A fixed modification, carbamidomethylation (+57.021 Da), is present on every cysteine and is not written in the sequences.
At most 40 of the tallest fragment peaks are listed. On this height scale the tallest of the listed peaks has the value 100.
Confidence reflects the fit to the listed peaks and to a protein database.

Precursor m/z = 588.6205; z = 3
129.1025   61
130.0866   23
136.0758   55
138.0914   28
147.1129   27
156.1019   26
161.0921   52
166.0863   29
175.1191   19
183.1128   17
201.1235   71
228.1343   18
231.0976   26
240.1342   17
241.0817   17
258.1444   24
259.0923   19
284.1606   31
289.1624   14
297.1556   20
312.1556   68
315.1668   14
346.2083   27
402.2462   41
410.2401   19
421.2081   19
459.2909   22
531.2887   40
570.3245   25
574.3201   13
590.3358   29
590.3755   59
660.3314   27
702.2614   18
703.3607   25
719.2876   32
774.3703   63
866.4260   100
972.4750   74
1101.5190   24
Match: EELYKEPTNEELNR
Estimated probability: 99%
Modifications: none; Bond coverage: 9 of 13; Order not shown by the fragments: L3-K5, P7-T8
Annotated peaks:
129.1025   61 n/a
130.0866   23 n/a
136.0758   55 Y immonium
138.0914   28 n/a
147.1129   27 n/a
156.1019   26 n/a
161.0921   52 n/a
166.0863   29 n/a
175.1191   19 y1
183.1128   17 n/a
201.1235   71 n/a
228.1343   18 n/a
231.0976   26 a2
240.1342   17 n/a
241.0817   17 b2-H2O
258.1444   24 n/a
259.0923   19 b2
284.1606   31 n/a
289.1624   14 y2
297.1556   20 n/a
312.1556   68 n/a
315.1668   14 n/a
346.2083   27 n/a
402.2462   41 y3
410.2401   19 n/a
421.2081   19 int(YKE)
459.2909   22 n/a
531.2887   40 y4
570.3245   25 n/a
574.3201   13 n/a
590.3358   29 n/a
590.3755   59 n/a
660.3314   27 y5
702.2614   18 n/a
703.3607   25 n/a
719.2876   32 n/a
774.3703   63 y6
866.4260   100 n/a
972.4750   74 y8
1101.5190   24 y9

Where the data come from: Organisms in this study: Homo sapiens and Mus musculus. C2 myotube lysate incubated with Ni-NTA beads carrying His-tagged FLNc d1-3 or d18-21; elution in Laemmli buffer, SDS-PAGE, one band per lane, in-gel tryptic digest; nano-LC (µPAC C18, 1 h gradient) on Q Exactive Plus, HCD. Experimental condition: strain: C2 myotubes; material: myotube lysate pull-down eluate (gel band). The proteins underwent trypsin digestion. Processing: isotope clusters collapsed and converted to charge 1; other peaks left as measured.